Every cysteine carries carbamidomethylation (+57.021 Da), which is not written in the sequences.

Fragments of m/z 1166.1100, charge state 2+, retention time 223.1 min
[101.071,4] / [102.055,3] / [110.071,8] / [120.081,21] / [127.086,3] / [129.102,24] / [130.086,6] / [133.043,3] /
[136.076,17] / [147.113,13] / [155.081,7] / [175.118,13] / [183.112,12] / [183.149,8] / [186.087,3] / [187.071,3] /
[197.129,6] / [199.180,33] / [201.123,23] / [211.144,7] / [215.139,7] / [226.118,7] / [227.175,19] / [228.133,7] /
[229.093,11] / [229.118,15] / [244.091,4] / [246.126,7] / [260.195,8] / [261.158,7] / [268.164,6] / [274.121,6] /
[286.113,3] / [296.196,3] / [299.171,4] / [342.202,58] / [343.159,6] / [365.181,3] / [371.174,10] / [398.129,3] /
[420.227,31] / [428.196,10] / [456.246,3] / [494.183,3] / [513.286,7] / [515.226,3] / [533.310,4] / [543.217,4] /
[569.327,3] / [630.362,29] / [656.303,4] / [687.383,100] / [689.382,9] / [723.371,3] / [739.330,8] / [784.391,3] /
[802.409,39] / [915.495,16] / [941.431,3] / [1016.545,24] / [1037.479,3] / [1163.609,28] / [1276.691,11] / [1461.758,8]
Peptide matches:
1) LIDLNNGEGQIFTIDGPLCLK via the M+1 peak - 85%
2) other - 15%
PTMs: only the fixed ones
Calculated mass: 2329.1988 Da
Source protein: Integrator complex subunit 14 (INTS14, Q96SY0)
What each peak is: imm. Q at 101.071 | imm. E at 102.055 | imm. F at 120.081 | int GP-CO at 127.086 | y1-H2O at 129.102 | y1-NH3 at 130.086 | imm. C(cam) at 133.043 | y1 at 147.113 | int GP at 155.081 | int PL-CO at 183.149 | int GQ at 186.087 | int GE at 187.071 | int TI-H2O at 197.129 | a2 at 199.180 | int ID-CO at 201.123 | int PL at 211.144 | int TI at 215.139 | b2 at 227.175 | int LN at 228.133 | int NN at 229.093 | int ID at 229.118 | int GEG at 244.091 | int LC-CO at 246.126 | y2 at 260.195 | int IF at 261.158 | int GPL at 268.164 | int LC at 274.121 | int NNG at 286.113 | int GQI at 299.171 | b3 at 342.202 | int DLN at 343.159 | int PLC at 371.174 | y3 at 420.227 | int GPLC at 428.196 | int IDLN at 456.246 | y4 at 533.310 | b5 at 569.327 | y5 at 630.362 | y6 at 687.383 | b7-NH3 at 723.371 | y7 at 802.409 | y8 at 915.495 | y9 at 1016.545 | b10-NH3 at 1037.479 | y10 at 1163.609 | y11 at 1276.691

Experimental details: The sample originates from Homo sapiens. Sample details: strain: HUVEC (primary human umbilical vein endothelial cells); material: endothelial cells; treatment: interleukin 1-beta; extract: nuclear protein fraction; method: label-free DDA, Q Exactive. Digested with trypsin. Fragment ions were generated by HCD.